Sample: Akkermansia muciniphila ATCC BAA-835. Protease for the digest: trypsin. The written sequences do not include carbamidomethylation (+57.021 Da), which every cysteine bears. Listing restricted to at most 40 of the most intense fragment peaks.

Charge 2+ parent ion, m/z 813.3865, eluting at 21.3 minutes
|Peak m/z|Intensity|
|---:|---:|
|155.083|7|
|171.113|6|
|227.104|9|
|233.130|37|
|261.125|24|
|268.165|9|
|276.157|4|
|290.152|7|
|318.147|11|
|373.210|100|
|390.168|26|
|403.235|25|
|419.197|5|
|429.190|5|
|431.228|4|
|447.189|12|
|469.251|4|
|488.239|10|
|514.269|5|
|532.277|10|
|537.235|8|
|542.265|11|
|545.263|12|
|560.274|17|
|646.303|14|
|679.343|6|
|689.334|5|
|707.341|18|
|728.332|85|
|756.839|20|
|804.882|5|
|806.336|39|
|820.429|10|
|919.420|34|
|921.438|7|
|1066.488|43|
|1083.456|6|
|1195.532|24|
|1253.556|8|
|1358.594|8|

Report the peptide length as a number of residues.
It contains 14 residues.

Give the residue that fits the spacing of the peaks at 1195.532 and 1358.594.
Measured gap 163.062 versus residue mass 163.063: a match to tyrosine (Y).

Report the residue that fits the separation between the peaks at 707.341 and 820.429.
Spacing 113.088 -> leucine or isoleucine (L/I), residue mass 113.084.

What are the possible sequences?
LGPYEFICTGDPEK
Match confidence: 90%

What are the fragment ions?
155.083 int(GP), 171.113 b2, 227.104 int(PE), 233.130 int(PY-CO), 261.125 int(PY), 268.165 b3, 276.157 y2, 318.147 int(GPY), 373.210 y3, 390.168 int(PYE), 403.235 a4, 431.228 b4, 447.189 int(GPYE), 488.239 y4, 532.277 a5, 537.235 int(PYEF), 542.265 b5-H2O, 545.263 y5, 560.274 b5, 646.303 y6, 679.343 a6, 689.334 b6-H2O, 707.341 b6, 728.332 y12++, 756.839 y13++, 806.336 y7, 820.429 b7, 919.420 y8, 1066.488 y9, 1195.532 y10, 1253.556 b11, 1358.594 y11

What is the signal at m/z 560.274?
The peak at m/z 560.274 belongs to b5, i.e. the first 5 residues (LGPYE), charge 1+.

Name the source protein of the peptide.
Glutamate decarboxylase (Amuc_0372, B2UN99), residues 358 to 371.

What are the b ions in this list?
b2, b3, b4, b5, b6, b7 and b11.

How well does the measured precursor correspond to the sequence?
The mass error is +8.7 ppm, as the calculated m/z is 813.3794.